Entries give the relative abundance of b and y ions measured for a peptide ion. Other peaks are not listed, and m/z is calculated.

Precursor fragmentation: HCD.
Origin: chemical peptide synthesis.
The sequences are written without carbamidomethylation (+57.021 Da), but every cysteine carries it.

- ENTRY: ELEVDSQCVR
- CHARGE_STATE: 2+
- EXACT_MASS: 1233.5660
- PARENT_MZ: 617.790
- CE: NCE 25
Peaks
mz:175.119 ab:12 <y_1>
mz:243.134 ab:22 <b_2>
mz:274.187 ab:4 <y_2>
mz:372.177 ab:21 <b_3>
mz:382.671 ab:2 <y_6++>
mz:432.206 ab:6 <y_7++>
mz:434.218 ab:15 <y_3>
mz:471.245 ab:4 <b_4>
mz:496.727 ab:4 <y_8++>
mz:553.269 ab:2 <y_9++>
mz:562.277 ab:12 <y_4>
mz:586.272 ab:1 <b_5>
mz:649.309 ab:35 <y_5>
mz:764.336 ab:100 <y_6>
mz:863.404 ab:47 <y_7>
mz:992.447 ab:40 <y_8>
END

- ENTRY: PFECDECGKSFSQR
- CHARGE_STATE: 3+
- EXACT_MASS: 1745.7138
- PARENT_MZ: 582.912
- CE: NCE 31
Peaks
mz:175.119 ab:12 <y_1>
mz:245.128 ab:32 <b_2>
mz:303.178 ab:4 <y_2>
mz:374.171 ab:12 <b_3>
mz:376.706 ab:4 <y_6++>
mz:390.210 ab:16 <y_3>
mz:405.217 ab:4 <y_7++>
mz:485.232 ab:17 <y_8++>
mz:534.202 ab:3 <b_4>
mz:537.278 ab:19 <y_4>
mz:549.753 ab:20 <y_9++>
mz:605.729 ab:2 <b_10++>
mz:607.267 ab:16 <y_10++>
mz:624.310 ab:67 <y_5>
mz:649.229 ab:11 <b_5>
mz:679.263 ab:3 <b_11++>
mz:687.282 ab:59 <y_11++>
mz:751.804 ab:96 <y_12++>
mz:778.271 ab:5 <b_6>
mz:809.426 ab:21 <y_7>
mz:825.338 ab:100 <y_13++>
mz:938.302 ab:1 <b_7>
mz:969.457 ab:12 <y_8>
mz:995.323 ab:1 <b_8>
mz:1098.500 ab:5 <y_9>
mz:1213.527 ab:6 <y_10>
mz:1373.557 ab:3 <y_11>
END

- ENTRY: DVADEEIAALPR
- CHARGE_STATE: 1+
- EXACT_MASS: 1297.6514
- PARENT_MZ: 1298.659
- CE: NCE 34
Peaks
mz:175.119 ab:6 <y_1>
mz:215.103 ab:4 <b_2>
mz:272.172 ab:35 <y_2>
mz:286.140 ab:3 <b_3>
mz:385.256 ab:12 <y_3>
mz:401.167 ab:7 <b_4>
mz:456.293 ab:11 <y_4>
mz:527.330 ab:11 <y_5>
mz:530.209 ab:10 <b_5>
mz:640.414 ab:36 <y_6>
mz:659.252 ab:29 <b_6>
mz:769.457 ab:25 <y_7>
mz:772.336 ab:16 <b_7>
mz:843.373 ab:23 <b_8>
mz:898.499 ab:100 <y_8>
mz:914.410 ab:20 <b_9>
mz:1013.526 ab:6 <y_9>
mz:1027.494 ab:5 <b_10>
mz:1084.563 ab:3 <y_10>
mz:1183.632 ab:52 <y_11>
END

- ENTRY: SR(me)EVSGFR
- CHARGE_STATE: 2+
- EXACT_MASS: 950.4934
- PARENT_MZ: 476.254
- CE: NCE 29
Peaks
mz:175.119 ab:57 <y_1>
mz:258.156 ab:5 <b_2>
mz:322.187 ab:2 <y_2>
mz:379.209 ab:7 <y_3>
mz:387.199 ab:6 <b_3>
mz:432.738 ab:7 <y_7++>
mz:466.241 ab:33 <y_4>
mz:486.267 ab:11 <b_4>
mz:565.309 ab:42 <y_5>
mz:573.299 ab:14 <b_5>
mz:630.321 ab:49 <b_6>
mz:694.352 ab:100 <y_6>
mz:777.389 ab:67 <b_7>
END

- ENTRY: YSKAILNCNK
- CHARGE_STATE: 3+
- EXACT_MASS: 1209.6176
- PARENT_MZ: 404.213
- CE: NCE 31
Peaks
mz:147.113 ab:13 <y_1>
mz:251.103 ab:9 <b_2>
mz:261.156 ab:42 <y_2>
mz:324.660 ab:2 <y_5++>
mz:379.198 ab:14 <b_3>
mz:421.186 ab:60 <y_3>
mz:450.235 ab:52 <b_4>
mz:480.768 ab:8 <y_8++>
mz:524.284 ab:13 <y_9++>
mz:535.229 ab:100 <y_4>
mz:563.319 ab:37 <b_5>
mz:648.313 ab:50 <y_5>
mz:676.403 ab:3 <b_6>
mz:761.397 ab:20 <y_6>
mz:832.435 ab:38 <y_7>
END

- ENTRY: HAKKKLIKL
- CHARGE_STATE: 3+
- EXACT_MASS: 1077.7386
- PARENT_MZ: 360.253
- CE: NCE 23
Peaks
mz:132.102 ab:47 <y_1>
mz:209.103 ab:42 <b_2>
mz:233.150 ab:23 <b_4++>
mz:260.197 ab:21 <y_2>
mz:297.198 ab:45 <b_5++>
mz:307.734 ab:8 <y_5++>
mz:337.198 ab:13 <b_3>
mz:353.740 ab:18 <b_6++>
mz:373.281 ab:10 <y_3>
mz:410.282 ab:51 <b_7++>
mz:435.829 ab:9 <y_7++>
mz:465.293 ab:15 <b_4>
mz:471.347 ab:26 <y_8++>
mz:474.329 ab:100 <b_8++>
mz:486.365 ab:25 <y_4>
mz:614.460 ab:11 <y_5>
mz:819.556 ab:20 <b_7>
END

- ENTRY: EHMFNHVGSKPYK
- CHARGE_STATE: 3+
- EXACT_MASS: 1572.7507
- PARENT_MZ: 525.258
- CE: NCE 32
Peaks
mz:147.113 ab:22 <y_1>
mz:267.109 ab:45 <b_2>
mz:310.176 ab:9 <y_2>
mz:340.192 ab:2 <y_6++>
mz:389.727 ab:7 <y_7++>
mz:398.149 ab:16 <b_3>
mz:398.663 ab:31 <b_6++>
mz:407.229 ab:67 <y_3>
mz:448.198 ab:3 <b_7++>
mz:458.256 ab:14 <y_8++>
mz:515.277 ab:10 <y_9++>
mz:535.324 ab:5 <y_4>
mz:545.218 ab:3 <b_4>
mz:584.272 ab:2 <b_10++>
mz:588.812 ab:18 <y_10++>
mz:622.356 ab:6 <y_5>
mz:632.798 ab:1 <b_11++>
mz:654.332 ab:39 <y_11++>
mz:659.261 ab:19 <b_5>
mz:679.377 ab:100 <y_6>
mz:714.330 ab:4 <b_12++>
mz:722.861 ab:2 <y_12++>
mz:778.446 ab:29 <y_7>
mz:796.320 ab:14 <b_6>
mz:895.388 ab:1 <b_7>
mz:915.505 ab:4 <y_8>
mz:1029.548 ab:2 <y_9>
END

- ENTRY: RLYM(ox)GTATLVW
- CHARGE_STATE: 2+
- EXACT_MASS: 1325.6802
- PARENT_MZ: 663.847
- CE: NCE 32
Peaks
mz:205.097 ab:70 <y_1>
mz:270.192 ab:2 <b_2>
mz:304.166 ab:30 <y_2>
mz:369.684 ab:10 <b_6++>
mz:405.202 ab:2 <b_7++>
mz:455.726 ab:24 <b_8++>
mz:512.268 ab:3 <b_9++>
mz:580.291 ab:8 <b_4>
mz:637.313 ab:4 <b_5>
mz:738.360 ab:12 <b_6>
mz:809.397 ab:21 <b_7>
mz:910.445 ab:63 <b_8>
mz:1023.529 ab:100 <b_9>
mz:1122.598 ab:45 <b_10>
END

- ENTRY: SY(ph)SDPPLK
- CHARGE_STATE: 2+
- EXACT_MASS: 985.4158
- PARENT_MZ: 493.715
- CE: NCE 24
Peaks
mz:147.113 ab:7 <y_1>
mz:260.197 ab:2 <y_2>
mz:331.069 ab:38 <b_2>
mz:357.250 ab:6 <y_3>
mz:418.101 ab:6 <b_3>
mz:454.302 ab:100 <y_4>
mz:533.128 ab:54 <b_4>
mz:569.329 ab:2 <y_5>
mz:630.181 ab:3 <b_5>
mz:656.361 ab:24 <y_6>
mz:727.233 ab:1 <b_6>
mz:840.318 ab:3 <b_7>
mz:899.391 ab:4 <y_7>
END

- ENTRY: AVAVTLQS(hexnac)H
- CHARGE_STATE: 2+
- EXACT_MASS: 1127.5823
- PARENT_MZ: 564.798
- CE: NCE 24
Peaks
mz:156.077 ab:2 <y_1>
mz:171.113 ab:100 <b_2>
mz:242.150 ab:82 <b_3>
mz:341.218 ab:38 <b_4>
mz:442.266 ab:13 <b_5>
mz:446.188 ab:2 <y_2>
mz:555.350 ab:12 <b_6>
mz:574.247 ab:7 <y_3>
mz:683.409 ab:20 <b_7>
mz:687.331 ab:11 <y_4>
mz:788.378 ab:42 <y_5>
mz:887.447 ab:19 <y_6>
mz:958.484 ab:46 <y_7>
END